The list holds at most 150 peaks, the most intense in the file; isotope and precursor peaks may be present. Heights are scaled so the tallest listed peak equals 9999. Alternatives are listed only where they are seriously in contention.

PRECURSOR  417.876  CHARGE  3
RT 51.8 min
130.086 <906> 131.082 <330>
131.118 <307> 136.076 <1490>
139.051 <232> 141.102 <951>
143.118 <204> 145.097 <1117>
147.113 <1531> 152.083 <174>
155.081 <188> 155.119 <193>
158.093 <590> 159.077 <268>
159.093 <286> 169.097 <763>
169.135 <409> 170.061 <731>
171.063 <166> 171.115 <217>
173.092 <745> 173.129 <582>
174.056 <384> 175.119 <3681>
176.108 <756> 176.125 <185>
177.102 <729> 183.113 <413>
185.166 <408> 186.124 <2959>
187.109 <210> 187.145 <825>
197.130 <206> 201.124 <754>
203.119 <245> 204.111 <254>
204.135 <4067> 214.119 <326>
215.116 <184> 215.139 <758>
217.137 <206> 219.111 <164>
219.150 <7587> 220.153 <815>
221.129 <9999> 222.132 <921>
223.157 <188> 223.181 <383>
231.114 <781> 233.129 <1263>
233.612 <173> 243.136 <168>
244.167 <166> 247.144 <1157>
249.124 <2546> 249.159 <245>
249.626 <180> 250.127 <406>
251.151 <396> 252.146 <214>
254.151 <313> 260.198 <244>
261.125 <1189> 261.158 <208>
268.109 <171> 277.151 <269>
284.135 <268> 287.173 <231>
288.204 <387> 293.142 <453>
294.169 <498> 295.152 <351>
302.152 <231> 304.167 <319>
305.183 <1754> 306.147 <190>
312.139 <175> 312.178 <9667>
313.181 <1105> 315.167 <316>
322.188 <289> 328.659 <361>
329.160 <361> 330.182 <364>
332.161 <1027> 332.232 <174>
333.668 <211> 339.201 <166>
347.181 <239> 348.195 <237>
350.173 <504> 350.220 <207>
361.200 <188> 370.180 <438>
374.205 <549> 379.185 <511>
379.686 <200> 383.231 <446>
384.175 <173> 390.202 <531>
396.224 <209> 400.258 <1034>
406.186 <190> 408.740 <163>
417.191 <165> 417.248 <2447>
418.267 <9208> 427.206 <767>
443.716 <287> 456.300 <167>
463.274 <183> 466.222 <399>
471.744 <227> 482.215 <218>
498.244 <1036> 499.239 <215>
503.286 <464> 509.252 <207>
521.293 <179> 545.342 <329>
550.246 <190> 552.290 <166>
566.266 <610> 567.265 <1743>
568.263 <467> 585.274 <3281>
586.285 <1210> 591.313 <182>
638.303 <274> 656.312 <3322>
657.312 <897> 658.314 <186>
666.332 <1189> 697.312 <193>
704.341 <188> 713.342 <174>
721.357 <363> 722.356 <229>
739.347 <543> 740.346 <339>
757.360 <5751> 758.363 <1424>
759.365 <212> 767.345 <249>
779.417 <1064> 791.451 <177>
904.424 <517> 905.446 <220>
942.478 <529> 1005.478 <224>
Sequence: FVTFTASADHR (near certain)
Matched intensity: 55% | Bond coverage: 9 of 10 | Neutral mass: 1250.606 Da | Stretches of unproven order: F1-V2
Peak labels:
| m/z | ion |
|---|---|
| 175.119 | y1 |
| 312.178 | y2 |
| 427.206 | y3 |
| 498.244 | y4 |
| 585.274 | y5 |
| 293.142 | y5^2 |
| 656.312 | y6 |
| 328.659 | y6^2 |
| 757.360 | y7 |
| 379.185 | y7^2 |
| 904.424 | y8 |
| 1005.478 | y9 |
| 247.144 | b2 |
| 348.195 | b3 |
| 158.093 | y1-NH3 |
| 294.169 | y2-H2O |
| 295.152 | y2-NH3 |
| 567.265 | y5-H2O |
| 284.135 | y5-H2O^2 |
| 638.303 | y6-H2O |
| 739.347 | y7-H2O |
| 370.180 | y7-H2O^2 |
| 443.716 | y8-H2O^2 |
| 330.182 | b3-H2O |
| 219.150 | a2 |
| 131.082 | int(AS-CO) |
| 145.097 | int(TA-CO) |
| 155.081 | int(TA-H2O) |
| 159.077 | int(AS) |
| 173.092 | int(TA) |
| 173.129 | int(VT-CO) |
| 183.113 | int(VT-H2O) |
| 201.124 | int(VT) |
| 221.129 | int(TF-CO) |
| 231.114 | int(TF-H2O) |
| 249.124 | int(TF) |
| 332.161 | int(TFT-H2O) |
| 350.173 | int(TFT) |
| 176.125 | y1+i |
| 220.153 | a2+i |
| 222.132 | int(TF-CO)+i |
| 250.127 | int(TF)+i |
| 313.181 | y2+i |
| 379.686 | y7^2+i |
| 568.263 | y5-H2O+i |
| 657.312 | y6+i |
| 658.314 | y6+2i |
| 740.346 | y7-H2O+i |
| 758.363 | y7+i |
| 759.365 | y7+2i |

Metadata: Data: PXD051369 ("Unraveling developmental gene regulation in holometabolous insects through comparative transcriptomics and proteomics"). Origin (species): Bombyx mori. Conditions of this sample: material: whole animal; time: pupa, day 3 post-pupation; stage: pupa. The digesting enzyme was trypsin. Peptides were fragmented with HCD and the spectra were recorded on Orbitrap Exploris 480.